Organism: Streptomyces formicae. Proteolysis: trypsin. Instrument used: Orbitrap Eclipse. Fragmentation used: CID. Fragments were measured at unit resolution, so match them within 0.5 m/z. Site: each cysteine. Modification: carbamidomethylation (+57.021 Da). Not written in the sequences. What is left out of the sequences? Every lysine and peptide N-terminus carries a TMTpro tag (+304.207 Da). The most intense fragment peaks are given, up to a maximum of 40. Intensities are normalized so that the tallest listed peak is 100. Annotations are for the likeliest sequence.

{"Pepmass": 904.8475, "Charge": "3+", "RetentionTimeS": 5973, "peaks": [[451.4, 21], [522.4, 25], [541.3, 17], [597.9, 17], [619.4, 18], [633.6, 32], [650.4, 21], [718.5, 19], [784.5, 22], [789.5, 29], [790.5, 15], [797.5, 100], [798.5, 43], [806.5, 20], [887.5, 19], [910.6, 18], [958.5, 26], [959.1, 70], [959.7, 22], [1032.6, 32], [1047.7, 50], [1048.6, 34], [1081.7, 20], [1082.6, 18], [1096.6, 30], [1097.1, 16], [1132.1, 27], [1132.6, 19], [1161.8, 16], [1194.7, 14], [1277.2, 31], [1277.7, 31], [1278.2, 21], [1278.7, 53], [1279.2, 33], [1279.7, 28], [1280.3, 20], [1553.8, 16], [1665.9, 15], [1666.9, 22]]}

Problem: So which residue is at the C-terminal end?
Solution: Lysine (K).

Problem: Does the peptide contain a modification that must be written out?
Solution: No, there is none to report.

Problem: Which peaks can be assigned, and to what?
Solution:
451.4  y1 +K
522.4  y2 +A
650.4  y3 +Q
797.5  y4 +F
910.6  y5 +I
1097.1  y17++
619.4  b4
718.5  b5 +V
789.5  b6 +A
1081.7  b8 +YE
541.3  b8++
1194.7  b9 +L
597.9  b9++
633.6  b10++ +A
1665.9  b14
958.5  b16++ +HI
1032.6  b17++ +F
1132.1  b19++ +QA
1047.7  y6 or y16++
790.5  b6 iso1
798.5  y4 iso1

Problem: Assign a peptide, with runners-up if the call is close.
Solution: SAGVVAYELATGEIHIFQAK
Estimated probability: 0.99

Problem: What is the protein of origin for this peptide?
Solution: Succinate dehydrogenase flavoprotein subunit (KY5_4959c, A0A291QEP0), residues 177 to 196.

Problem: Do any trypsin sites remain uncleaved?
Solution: No.

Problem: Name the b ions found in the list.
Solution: b4, b5, b6, b8, b9, b10, b14, b16, b17 and b19.